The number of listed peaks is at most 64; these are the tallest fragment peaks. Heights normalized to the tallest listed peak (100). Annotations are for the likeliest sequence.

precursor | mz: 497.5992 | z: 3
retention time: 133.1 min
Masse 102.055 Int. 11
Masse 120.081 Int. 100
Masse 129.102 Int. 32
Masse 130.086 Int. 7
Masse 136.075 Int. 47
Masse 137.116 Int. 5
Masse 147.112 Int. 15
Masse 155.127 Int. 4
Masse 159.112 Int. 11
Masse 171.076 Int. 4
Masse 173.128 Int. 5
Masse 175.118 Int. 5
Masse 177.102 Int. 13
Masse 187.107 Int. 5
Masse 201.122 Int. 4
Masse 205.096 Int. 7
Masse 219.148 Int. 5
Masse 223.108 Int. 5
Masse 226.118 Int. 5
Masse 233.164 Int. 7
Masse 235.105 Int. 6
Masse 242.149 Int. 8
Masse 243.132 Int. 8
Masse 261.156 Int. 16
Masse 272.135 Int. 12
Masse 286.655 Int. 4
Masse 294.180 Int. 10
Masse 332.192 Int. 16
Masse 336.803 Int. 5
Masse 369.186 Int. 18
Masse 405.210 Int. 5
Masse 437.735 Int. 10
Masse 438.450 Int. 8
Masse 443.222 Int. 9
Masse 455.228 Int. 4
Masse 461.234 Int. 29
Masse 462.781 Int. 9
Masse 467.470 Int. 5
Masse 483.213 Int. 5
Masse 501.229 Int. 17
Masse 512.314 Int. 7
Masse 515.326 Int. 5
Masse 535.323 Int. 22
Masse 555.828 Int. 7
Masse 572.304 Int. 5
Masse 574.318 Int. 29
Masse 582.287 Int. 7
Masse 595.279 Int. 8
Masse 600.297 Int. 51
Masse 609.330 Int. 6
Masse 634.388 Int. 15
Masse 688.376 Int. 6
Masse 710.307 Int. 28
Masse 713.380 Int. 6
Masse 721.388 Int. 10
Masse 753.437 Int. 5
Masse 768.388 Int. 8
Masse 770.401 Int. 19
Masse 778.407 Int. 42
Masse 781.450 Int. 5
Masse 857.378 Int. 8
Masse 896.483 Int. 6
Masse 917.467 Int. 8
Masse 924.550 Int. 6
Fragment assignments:
m/z 120.081: imm. F
m/z 600.297: b5
m/z 778.407: y7
m/z 129.102: y1-H2O
m/z 574.318: y5
m/z 461.234: y4
m/z 770.401: b7
m/z 501.229: b4
m/z 261.156: y2
m/z 332.192: y3
m/z 147.112: y1
m/z 177.102: internal-GF-CO
m/z 102.055: imm. E
m/z 437.735: y8-NH3^2+
m/z 721.388: y6
m/z 443.222: y4-H2O
m/z 917.467: b8
m/z 243.132: internal-LE
m/z 130.086: y1-NH3
m/z 582.287: b5-H2O
m/z 205.096: internal-GF
m/z 713.380: b6
m/z 572.304: a5
m/z 483.213: b4-H2O
Potential peptides:
* KQ[Deamidated]QDVLGFLEANK: 0.60
* KQQ[Deamidated]DVLGFLEANK: 0.40
The fragments leave the site open.
Protein match: Adapter SH3BGRL (SH3BGRL, O75368)
Protein's organism: Homo sapiens

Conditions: Sample species: Homo sapiens. Enzyme: trypsin. The spectra were recorded with HCD fragmentation.